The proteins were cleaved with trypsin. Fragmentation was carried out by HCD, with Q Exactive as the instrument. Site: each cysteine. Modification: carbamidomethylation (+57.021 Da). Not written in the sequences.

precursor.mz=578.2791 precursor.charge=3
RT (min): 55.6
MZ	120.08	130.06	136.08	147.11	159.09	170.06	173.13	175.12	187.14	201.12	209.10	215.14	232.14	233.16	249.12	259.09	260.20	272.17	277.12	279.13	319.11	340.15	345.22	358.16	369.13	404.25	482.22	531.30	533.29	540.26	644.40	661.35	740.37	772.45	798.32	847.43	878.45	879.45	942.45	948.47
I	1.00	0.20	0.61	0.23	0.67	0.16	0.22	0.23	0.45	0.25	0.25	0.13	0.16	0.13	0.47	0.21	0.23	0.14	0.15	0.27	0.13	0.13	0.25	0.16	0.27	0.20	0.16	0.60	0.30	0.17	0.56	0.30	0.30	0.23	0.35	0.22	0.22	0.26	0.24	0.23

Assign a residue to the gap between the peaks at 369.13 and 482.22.
With a residue mass of 113.08, leucine or isoleucine (L/I) matches the gap of 113.09.

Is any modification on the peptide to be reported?
Nope.

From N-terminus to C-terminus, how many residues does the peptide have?
Length: 14 residues.

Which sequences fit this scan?
1. AHCISDNYQLWLGR, 0.99

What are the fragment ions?
136.08 [imm. Y] | 159.09 [imm. W] | 175.12 [y1] | 209.10 [b2] | 232.14 [y2] | 345.22 [y3] | 369.13 [b3] | 482.22 [b4] | 531.30 [y4] | 772.45 [y6] | 798.32 [b7]

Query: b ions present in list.
b2, b3, b4 and b7.

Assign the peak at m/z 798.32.
That's b7 at m/z 798.32, in other words the first 7 residues (AHCISDN), charge 1+.